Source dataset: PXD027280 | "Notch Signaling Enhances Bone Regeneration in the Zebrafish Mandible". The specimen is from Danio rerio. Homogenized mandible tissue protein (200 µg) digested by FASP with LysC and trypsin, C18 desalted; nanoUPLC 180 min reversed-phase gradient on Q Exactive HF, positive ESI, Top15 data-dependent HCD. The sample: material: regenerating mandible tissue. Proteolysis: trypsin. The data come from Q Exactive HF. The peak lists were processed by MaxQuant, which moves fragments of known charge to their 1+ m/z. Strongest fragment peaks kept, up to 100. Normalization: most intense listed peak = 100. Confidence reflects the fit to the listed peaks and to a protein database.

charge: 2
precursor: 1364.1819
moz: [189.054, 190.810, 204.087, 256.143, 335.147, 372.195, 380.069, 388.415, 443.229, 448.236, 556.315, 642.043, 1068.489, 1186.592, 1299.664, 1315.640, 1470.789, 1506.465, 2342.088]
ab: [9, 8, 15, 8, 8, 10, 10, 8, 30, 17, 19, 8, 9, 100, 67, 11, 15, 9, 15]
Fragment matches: 335.147 -> y2, 372.195 -> b3, 443.229 -> b4, 448.236 -> y3, 556.315 -> b5, 1186.592 -> y10, 1299.664 -> y11, 1315.640 -> b13
Proposed sequence: [-17.0265]-QLFALSGTAEEQGILPDELANVIC[+57.0215]R
Confidence: 90%
Modified residues: cyclisation to pyroglutamate on the N-terminus and carbamidomethylation on C24 | Formula: C119H191N31O40S | Precursor error: -3.4 ppm | Matched intensity: 70% | Measured neutral mass: 2726.349 Da